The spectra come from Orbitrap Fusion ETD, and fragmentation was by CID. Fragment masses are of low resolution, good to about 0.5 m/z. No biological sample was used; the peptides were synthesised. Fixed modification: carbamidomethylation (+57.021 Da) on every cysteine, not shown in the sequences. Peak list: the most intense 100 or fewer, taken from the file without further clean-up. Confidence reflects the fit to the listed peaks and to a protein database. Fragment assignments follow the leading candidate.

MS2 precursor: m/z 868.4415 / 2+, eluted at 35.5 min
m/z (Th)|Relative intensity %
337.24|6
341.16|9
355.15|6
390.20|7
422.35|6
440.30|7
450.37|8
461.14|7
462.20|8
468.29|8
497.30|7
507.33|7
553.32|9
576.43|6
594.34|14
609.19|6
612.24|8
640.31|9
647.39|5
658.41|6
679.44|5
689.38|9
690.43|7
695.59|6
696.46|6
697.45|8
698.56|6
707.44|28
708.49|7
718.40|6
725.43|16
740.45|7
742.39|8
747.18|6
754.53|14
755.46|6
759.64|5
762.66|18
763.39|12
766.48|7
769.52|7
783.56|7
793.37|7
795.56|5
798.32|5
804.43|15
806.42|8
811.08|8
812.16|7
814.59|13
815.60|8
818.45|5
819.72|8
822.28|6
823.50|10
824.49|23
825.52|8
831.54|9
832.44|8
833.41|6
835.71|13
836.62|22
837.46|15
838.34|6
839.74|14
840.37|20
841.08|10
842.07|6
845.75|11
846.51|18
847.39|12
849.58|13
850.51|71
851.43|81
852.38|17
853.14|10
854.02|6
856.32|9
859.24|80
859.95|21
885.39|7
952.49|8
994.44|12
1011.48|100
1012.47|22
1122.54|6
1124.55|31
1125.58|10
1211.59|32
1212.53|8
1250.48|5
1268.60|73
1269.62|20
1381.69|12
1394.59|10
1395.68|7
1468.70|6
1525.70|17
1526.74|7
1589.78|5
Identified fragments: {"390.20": "y4", "553.32": "y5 +Y", "640.31": "y6 +S", "851.43": "y8 +PN", "1011.48": "y9 +C", "1124.55": "y10 +I", "1211.59": "y11 +S", "1268.60": "y12 +G", "1381.69": "y13 +L", "1468.70": "y14 +S", "1525.70": "y15 +G", "763.39": "y15^2+", "355.15": "b4", "468.29": "b5 +L", "612.24": "b7 +GS", "725.43": "b8 +I", "885.39": "b9 +C", "1589.78": "b16", "994.44": "y9-NH3", "337.24": "b4-H2O", "450.37": "b5-H2O", "507.33": "b6-H2O", "594.34": "b7-H2O", "707.44": "b8-H2O", "440.30": "a5", "497.30": "a6", "697.45": "a8", "754.53": "y7 or y15-H2O^2+", "859.24": "p-H2O^2+", "708.49": "b8-H2O 13C", "852.38": "y8 13C", "1012.47": "y9 13C", "1125.58": "y10 13C", "1212.53": "y11 13C", "1269.62": "y12 13C", "1526.74": "y15 13C"}
Match: PIGSLGSICPNSYGSVK
Confidence in the match: 99%
Runners-up: -
Modified residues: only the fixed ones; Elemental formula: C75H122N20O25S; Theoretical neutral mass: 1734.8611 Da; Error: +4.2 ppm; Matched intensity: 53%; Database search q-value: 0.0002; Residues the ladder does not order: P1-I2, P10-N11, G14-V16